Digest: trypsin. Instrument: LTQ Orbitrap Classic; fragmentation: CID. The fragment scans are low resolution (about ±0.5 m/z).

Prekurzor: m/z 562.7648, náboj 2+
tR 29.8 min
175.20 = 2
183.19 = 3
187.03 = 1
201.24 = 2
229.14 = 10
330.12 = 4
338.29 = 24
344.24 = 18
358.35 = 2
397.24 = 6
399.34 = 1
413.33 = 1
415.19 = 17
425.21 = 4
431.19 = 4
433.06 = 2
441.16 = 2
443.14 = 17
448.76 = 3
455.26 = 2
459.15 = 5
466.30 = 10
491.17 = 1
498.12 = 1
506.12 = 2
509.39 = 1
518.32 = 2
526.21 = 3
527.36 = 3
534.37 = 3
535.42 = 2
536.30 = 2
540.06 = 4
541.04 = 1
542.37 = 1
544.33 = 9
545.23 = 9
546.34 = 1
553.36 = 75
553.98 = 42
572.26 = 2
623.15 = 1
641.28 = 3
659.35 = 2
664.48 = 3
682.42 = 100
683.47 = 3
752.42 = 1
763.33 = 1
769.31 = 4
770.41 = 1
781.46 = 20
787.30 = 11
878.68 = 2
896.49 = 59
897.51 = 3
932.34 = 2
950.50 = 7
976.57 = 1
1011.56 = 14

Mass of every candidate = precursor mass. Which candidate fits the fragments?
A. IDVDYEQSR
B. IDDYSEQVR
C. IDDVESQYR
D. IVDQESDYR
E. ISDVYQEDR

Candidate C: IDDVESQYR. Counting the matched b and y ions gives 10 for A, 9 for B, 17 for C, 8 for D and 6 for E.

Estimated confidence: 0.99
Fragment annotation: 175.20 y1+ | 338.29 y2+ | 466.30 y3+ | 553.36 y4+ | 682.42 y5+ | 781.46 y6+ | 896.49 y7+ | 448.76 y7++ | 1011.56 y8+ | 229.14 b2+ | 344.24 b3+ | 443.14 b4+ | 572.26 b5+ | 659.35 b6+ | 787.30 b7+ | 950.50 b8+ | 536.30 y4-NH3+ | 664.48 y5-H2O+ | 425.21 b4-H2O+ | 641.28 b6-H2O+ | 769.31 b7-H2O+ | 201.24 a2+ | 544.33 a5+ | 553.98 prec-H2O++ | 683.47 y5+ iso1 | 897.51 y7+ iso1